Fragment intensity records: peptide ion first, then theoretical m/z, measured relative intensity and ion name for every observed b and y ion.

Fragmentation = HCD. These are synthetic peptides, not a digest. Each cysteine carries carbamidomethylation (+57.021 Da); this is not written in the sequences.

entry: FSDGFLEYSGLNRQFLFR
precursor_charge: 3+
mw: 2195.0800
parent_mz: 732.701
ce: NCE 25
masses: [175.119, 235.108, 350.135, 407.156, 490.775, 547.317, 554.225, 575.828, 619.344, 667.309, 700.875, 765.397, 796.351, 821.939, 895.473, 923.984, 981.497, 1025.013, 1093.626]
heights: [0.044, 0.408, 0.132, 0.138, 0.019, 0.040, 0.130, 0.083, 0.160, 0.048, 0.400, 0.681, 0.025, 1.000, 0.233, 0.427, 0.840, 0.464, 0.022]
ann: ["y1", "b2", "b3", "b4", "y7(2+)", "y8(2+)", "b5", "y9(2+)", "y10(2+)", "b6", "y11(2+)", "y12(2+)", "b7", "y13(2+)", "y14(2+)", "y15(2+)", "y16(2+)", "y17(2+)", "y8"]

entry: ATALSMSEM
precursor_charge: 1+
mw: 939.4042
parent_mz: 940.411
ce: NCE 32
masses: [150.058, 173.092, 244.129, 279.101, 357.213, 366.133, 444.245, 497.173, 575.286, 662.318]
heights: [0.434, 0.586, 1.000, 0.241, 0.587, 0.668, 0.642, 0.201, 0.127, 0.099]
ann: ["y1", "b2", "b3", "y2", "b4", "y3", "b5", "y4", "b6", "b7"]

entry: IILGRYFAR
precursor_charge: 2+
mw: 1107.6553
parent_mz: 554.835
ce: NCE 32
masses: [175.119, 227.175, 441.751, 498.293, 556.288, 934.551]
heights: [1.000, 0.513, 0.145, 0.132, 0.117, 0.270]
ann: ["y1", "b2", "y7(2+)", "y8(2+)", "y4", "b8"]

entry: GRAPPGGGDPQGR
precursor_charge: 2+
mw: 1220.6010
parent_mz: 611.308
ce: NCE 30
masses: [175.119, 214.130, 285.167, 457.252, 469.228, 765.364, 840.396, 937.449, 990.475, 1008.486]
heights: [0.012, 0.048, 0.070, 1.000, 0.092, 0.993, 0.034, 0.050, 0.023, 0.036]
ann: ["y1", "b2", "b3", "y4", "y10(2+)", "b9", "y9", "y10", "b11", "y11"]

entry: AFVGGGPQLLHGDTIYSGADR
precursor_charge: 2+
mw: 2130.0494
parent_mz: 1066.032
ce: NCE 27
masses: [175.119, 219.113, 290.146, 418.204, 489.246, 505.237, 668.300, 714.357, 781.384, 821.913, 827.441, 850.424, 878.934, 882.432, 907.445, 940.525, 956.979, 997.458, 1030.513, 1054.480, 1077.584, 1134.605, 1191.539, 1249.632, 1304.623, 1350.680, 1417.707, 1463.764, 1626.828, 1642.818, 1713.859, 1756.861, 1813.883, 1956.945]
heights: [0.410, 0.126, 0.068, 0.164, 0.067, 0.196, 0.307, 0.122, 0.130, 0.561, 0.288, 0.254, 0.294, 0.400, 0.581, 0.260, 0.443, 0.080, 0.074, 0.912, 0.414, 0.057, 1.000, 0.190, 0.514, 0.098, 0.132, 0.114, 0.076, 0.061, 0.052, 0.084, 0.115, 0.086]
ann: ["y1", "b2", "y2", "y4", "b6", "y5", "y6", "b8", "y7", "y15(2+)", "b9", "y16(2+)", "y17(2+)", "y8", "y18(2+)", "b10", "y19(2+)", "y9", "y20(2+)", "y10", "b11", "b12", "y11", "b13", "y12", "b14", "y13", "b15", "b16", "y15", "b17", "y17", "y18", "b20"]

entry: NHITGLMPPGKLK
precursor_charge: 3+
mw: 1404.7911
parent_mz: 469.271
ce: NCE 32
masses: [147.113, 252.109, 260.197, 271.687, 320.213, 365.193, 388.292, 445.313, 466.241, 523.262, 542.366, 636.346, 639.419, 767.387]
heights: [0.173, 0.256, 0.076, 0.066, 0.432, 0.233, 0.013, 0.070, 0.056, 0.401, 0.733, 0.830, 1.000, 0.145]
ann: ["y1", "b2", "y2", "y5(2+)", "y6(2+)", "b3", "y3", "y4", "b4", "b5", "y5", "b6", "y6", "b7"]

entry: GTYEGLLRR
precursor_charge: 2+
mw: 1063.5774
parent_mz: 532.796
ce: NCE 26
masses: [159.076, 175.119, 307.708, 322.140, 331.220, 372.230, 444.304, 451.182, 453.761, 504.285, 557.388, 614.410, 743.452, 890.473]
heights: [0.095, 0.702, 1.000, 0.071, 0.050, 0.084, 0.074, 0.104, 0.259, 0.068, 0.060, 0.175, 0.091, 0.721]
ann: ["b2", "y1", "y5(2+)", "b3", "y2", "y6(2+)", "y3", "b4", "y7(2+)", "y8(2+)", "y4", "y5", "y6", "b8"]

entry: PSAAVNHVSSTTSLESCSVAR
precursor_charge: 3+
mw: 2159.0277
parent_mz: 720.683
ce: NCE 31
masses: [175.119, 185.092, 246.156, 256.129, 327.166, 339.172, 340.163, 345.224, 388.706, 426.235, 432.222, 432.257, 475.738, 526.262, 540.278, 576.786, 592.287, 620.302, 677.337, 679.319, 741.365, 776.405, 784.881, 808.362, 810.886, 863.437, 867.907, 917.442, 921.446, 950.469, 952.960, 988.479, 1008.478, 1031.995, 1051.517, 1109.526, 1210.573, 1239.596, 1297.605, 1384.637, 1483.706]
heights: [0.125, 0.222, 0.086, 0.139, 0.124, 0.467, 0.029, 0.051, 0.150, 0.049, 0.079, 0.096, 0.073, 0.069, 0.094, 0.033, 0.244, 0.088, 0.212, 0.883, 0.062, 0.116, 0.034, 1.000, 0.057, 0.104, 0.061, 0.056, 0.354, 0.089, 0.078, 0.146, 0.415, 0.232, 0.040, 0.221, 0.091, 0.059, 0.100, 0.424, 0.073]
ann: ["y1", "b2", "y2", "b3", "b4", "b7(2+)", "y6(2+)", "y3", "b8(2+)", "b5", "b9(2+)", "y4", "b10(2+)", "b11(2+)", "b6", "b12(2+)", "y5", "b13(2+)", "b7", "y6", "b15(2+)", "b8", "b16(2+)", "y7", "y15(2+)", "b9", "y16(2+)", "y17(2+)", "y8", "b10", "y18(2+)", "y19(2+)", "y9", "y20(2+)", "b11", "y10", "y11", "b13", "y12", "y13", "y14"]

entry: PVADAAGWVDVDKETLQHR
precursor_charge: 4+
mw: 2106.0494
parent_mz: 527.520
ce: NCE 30
masses: [175.119, 197.128, 268.166, 312.178, 375.872, 383.193, 440.236, 447.237, 454.230, 456.257, 509.263, 513.770, 525.267, 553.320, 563.304, 582.288, 620.818, 654.368, 670.352, 763.392, 768.367, 783.411, 791.902, 827.421, 862.939, 911.506, 920.453, 955.971, 1026.533, 1125.601]
heights: [0.061, 0.078, 0.058, 0.055, 0.015, 0.121, 0.102, 0.139, 0.154, 0.084, 0.138, 0.148, 0.087, 0.043, 0.205, 0.248, 1.000, 0.088, 0.657, 0.066, 0.106, 0.111, 0.195, 0.038, 0.028, 0.025, 0.022, 0.012, 0.028, 0.012]
ann: ["y1", "b2", "b3", "y2", "y9(3+)", "b4", "y3", "y11(3+)", "b5", "y7(2+)", "y12(3+)", "y8(2+)", "b6", "y4", "y9(2+)", "b7", "y10(2+)", "y5", "y11(2+)", "y12(2+)", "b8", "y6", "y13(2+)", "y14(2+)", "y15(2+)", "y7", "y16(2+)", "y17(2+)", "y8", "y9"]

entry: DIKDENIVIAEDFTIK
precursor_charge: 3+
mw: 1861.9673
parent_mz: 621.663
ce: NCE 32
masses: [147.113, 229.118, 260.197, 358.167, 361.245, 414.709, 464.243, 468.755, 508.313, 601.283, 623.340, 715.326, 752.383, 823.420, 828.410, 927.478, 936.504, 1035.572]
heights: [0.060, 0.025, 0.060, 0.027, 0.073, 0.030, 0.023, 0.025, 0.150, 0.150, 0.163, 0.701, 0.321, 0.724, 0.589, 0.173, 1.000, 0.126]
ann: ["y1", "b2", "y2", "b6(2+)", "y3", "b7(2+)", "b8(2+)", "y8(2+)", "y4", "b5", "y5", "b6", "y6", "y7", "b7", "b8", "y8", "y9"]

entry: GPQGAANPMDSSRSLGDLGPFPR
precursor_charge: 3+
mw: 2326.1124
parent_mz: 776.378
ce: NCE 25
masses: [155.081, 283.140, 411.199, 482.236, 596.279, 686.398, 694.868, 821.368, 866.428, 923.449, 939.399, 958.968, 994.486, 1022.997, 1077.008, 1087.026]
heights: [0.043, 0.110, 0.120, 0.167, 0.092, 0.133, 0.109, 0.111, 0.559, 0.348, 0.076, 0.652, 0.283, 1.000, 0.083, 0.294]
ann: ["b2", "b3", "b5", "b6", "b7", "y6", "y13(2+)", "b17(2+)", "y16(2+)", "y17(2+)", "b10", "y18(2+)", "y19(2+)", "y20(2+)", "b22(2+)", "y21(2+)"]